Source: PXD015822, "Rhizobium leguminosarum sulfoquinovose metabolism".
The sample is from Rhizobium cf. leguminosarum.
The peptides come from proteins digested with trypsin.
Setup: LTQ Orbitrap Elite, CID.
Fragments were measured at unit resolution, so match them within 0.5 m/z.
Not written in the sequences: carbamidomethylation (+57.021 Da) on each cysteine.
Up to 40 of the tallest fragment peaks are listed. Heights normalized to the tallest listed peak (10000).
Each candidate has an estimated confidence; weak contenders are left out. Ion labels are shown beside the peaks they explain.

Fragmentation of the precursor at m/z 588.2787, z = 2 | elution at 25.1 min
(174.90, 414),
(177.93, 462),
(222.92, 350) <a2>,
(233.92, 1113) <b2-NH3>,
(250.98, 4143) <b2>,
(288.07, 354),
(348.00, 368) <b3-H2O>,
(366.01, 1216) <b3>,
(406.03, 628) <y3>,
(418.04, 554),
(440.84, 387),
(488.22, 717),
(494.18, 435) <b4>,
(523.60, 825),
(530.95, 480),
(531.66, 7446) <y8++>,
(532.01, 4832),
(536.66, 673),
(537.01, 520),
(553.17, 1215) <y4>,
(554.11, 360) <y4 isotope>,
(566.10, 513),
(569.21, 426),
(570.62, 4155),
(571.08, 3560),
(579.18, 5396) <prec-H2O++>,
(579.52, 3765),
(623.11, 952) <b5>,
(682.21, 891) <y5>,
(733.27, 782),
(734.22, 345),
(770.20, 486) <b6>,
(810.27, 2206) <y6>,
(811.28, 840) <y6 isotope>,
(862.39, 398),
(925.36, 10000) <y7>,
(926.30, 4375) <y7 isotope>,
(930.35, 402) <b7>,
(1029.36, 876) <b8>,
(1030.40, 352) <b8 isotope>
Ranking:
1. LHDQEFCVK (confidence 99%)
Modified residues: only the fixed ones | Molecular formula: C51H78N14O16S | Precursor mass error: -1.1 ppm | Share of listed intensity explained: 65% | Backbone bonds with an ion: 8 of 8 | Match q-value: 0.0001 | Neutral mass: 1174.543 Da | Order not fixed by the main ion series: none